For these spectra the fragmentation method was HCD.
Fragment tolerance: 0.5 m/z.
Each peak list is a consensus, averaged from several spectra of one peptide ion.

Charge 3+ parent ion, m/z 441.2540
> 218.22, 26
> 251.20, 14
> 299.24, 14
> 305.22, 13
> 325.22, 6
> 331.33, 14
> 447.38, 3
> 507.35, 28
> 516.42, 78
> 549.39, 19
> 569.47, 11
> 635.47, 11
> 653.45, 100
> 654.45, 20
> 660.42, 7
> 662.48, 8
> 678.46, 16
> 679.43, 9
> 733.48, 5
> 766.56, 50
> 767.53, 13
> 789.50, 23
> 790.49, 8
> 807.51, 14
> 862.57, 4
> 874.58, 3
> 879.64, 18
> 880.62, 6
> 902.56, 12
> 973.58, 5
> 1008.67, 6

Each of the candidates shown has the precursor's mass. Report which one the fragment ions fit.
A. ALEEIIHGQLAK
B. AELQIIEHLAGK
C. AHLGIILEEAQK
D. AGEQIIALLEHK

ALEEIIHGQLAK, labeled A. Per candidate, the matched b and y ions number 8 for A, 4 for B, 0 for C and 0 for D.

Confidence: 99%
Annotation: 218.22 y2; 331.33 y3; 516.42 y5; 569.47 y10^2; 653.45 y6; 654.45 y6 13C; 766.56 y7; 767.53 y7 13C; 862.57 y8-NH3; 879.64 y8; 880.62 y8 13C; 973.58 b9-H2O; 1008.67 y9